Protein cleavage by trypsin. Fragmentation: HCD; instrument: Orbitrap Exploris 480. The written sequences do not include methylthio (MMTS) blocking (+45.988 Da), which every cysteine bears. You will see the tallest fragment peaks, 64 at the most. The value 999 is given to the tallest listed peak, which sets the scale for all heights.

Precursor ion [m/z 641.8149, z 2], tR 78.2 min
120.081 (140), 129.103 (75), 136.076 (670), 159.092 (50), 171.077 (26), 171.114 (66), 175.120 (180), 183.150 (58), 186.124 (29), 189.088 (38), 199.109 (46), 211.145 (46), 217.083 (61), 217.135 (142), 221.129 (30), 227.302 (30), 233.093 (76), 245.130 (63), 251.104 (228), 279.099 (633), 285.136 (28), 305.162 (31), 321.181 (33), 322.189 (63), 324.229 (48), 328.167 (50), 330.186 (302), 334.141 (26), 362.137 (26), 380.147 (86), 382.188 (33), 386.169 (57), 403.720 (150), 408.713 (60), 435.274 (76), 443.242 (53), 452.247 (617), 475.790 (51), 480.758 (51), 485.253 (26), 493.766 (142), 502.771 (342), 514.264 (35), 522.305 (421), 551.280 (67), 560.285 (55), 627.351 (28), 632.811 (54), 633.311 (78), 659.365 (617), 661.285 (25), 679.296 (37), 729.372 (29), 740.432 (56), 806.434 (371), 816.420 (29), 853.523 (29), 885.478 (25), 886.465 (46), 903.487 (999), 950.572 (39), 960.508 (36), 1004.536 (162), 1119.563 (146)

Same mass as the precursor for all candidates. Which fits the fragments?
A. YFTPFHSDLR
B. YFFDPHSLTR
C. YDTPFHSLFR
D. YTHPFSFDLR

It is C, YDTPFHSLFR. Ion types: b and y; matched: 3 for A, 3 for B, 16 for C and 3 for D.

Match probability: 99%
Ions assigned: imm F 120.081 | imm Y 136.076 | int. TP-CO 171.114 | y1+ 175.120 | int. DT-CO 189.088 | int. TP 199.109 | int. DT 217.083 | int. PF-CO 217.135 | int. PF 245.130 | a2+ 251.104 | b2+ 279.099 | int. FH 285.136 | y2-NH3+ 305.162 | y5-H2O++ 321.181 | y2+ 322.189 | y5++ 330.186 | b3-H2O+ 362.137 | b3+ 380.147 | int. PFH 382.188 | y6++ 403.720 | y3+ 435.274 | y7-H2O++ 443.242 | y7++ 452.247 | int. FHSL 485.253 | y8-H2O++ 493.766 | y8++ 502.771 | y4+ 522.305 | y9-H2O++ 551.280 | y9++ 560.285 | precursor-H2O++ 632.811 | precursor-H2O++ isotope 633.311 | y5+ 659.365 | int. PFHSLF 729.372 | y6+ 806.434 | y7-H2O+ 885.478 | y7-NH3+ 886.465 | y7+ 903.487 | y8+ 1004.536 | y9+ 1119.563